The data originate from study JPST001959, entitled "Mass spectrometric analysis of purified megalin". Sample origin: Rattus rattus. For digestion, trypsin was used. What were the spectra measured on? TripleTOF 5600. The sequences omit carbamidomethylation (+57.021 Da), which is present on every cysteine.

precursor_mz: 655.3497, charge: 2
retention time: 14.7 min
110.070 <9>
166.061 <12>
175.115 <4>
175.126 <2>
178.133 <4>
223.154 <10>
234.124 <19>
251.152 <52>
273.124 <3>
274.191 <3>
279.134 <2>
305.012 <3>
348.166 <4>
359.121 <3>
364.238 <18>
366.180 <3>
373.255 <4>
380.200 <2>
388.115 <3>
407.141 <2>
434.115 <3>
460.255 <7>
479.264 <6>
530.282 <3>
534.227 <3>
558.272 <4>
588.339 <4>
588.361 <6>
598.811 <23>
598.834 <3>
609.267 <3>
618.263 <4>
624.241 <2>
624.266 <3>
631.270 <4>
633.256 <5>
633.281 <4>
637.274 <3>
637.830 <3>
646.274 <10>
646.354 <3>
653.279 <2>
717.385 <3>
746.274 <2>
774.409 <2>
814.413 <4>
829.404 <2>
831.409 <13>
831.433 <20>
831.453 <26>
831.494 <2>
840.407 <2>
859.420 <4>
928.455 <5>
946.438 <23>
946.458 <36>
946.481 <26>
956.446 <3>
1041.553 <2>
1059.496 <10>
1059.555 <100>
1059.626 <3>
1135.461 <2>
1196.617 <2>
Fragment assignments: {"274.191": "y2 +VR", "373.255": "y3 +V", "588.339": "y5 +SQ", "717.385": "y6 +E", "774.409": "y7 +G", "831.433": "y8 +G", "946.458": "y9 +D", "1059.555": "y10 +L", "530.282": "y10++", "1196.617": "y11 +H", "598.811": "y11++", "251.152": "b2 +IH", "364.238": "b3 +L", "479.264": "b4 +D", "814.413": "y8-NH3", "928.455": "y9-H2O", "1041.553": "y10-H2O", "223.154": "a2", "646.354": "parent-H2O++", "359.121": "internal DGGE", "366.180": "internal HLD", "110.070": "H immonium"}
Candidates, best first:
1) IHLDGGESQVVR - very high, 99%
Modified residues: none | Elemental formula: C55H92N18O19 | Share of listed intensity explained: 56% | Backbone bonds with an ion: 9 of 11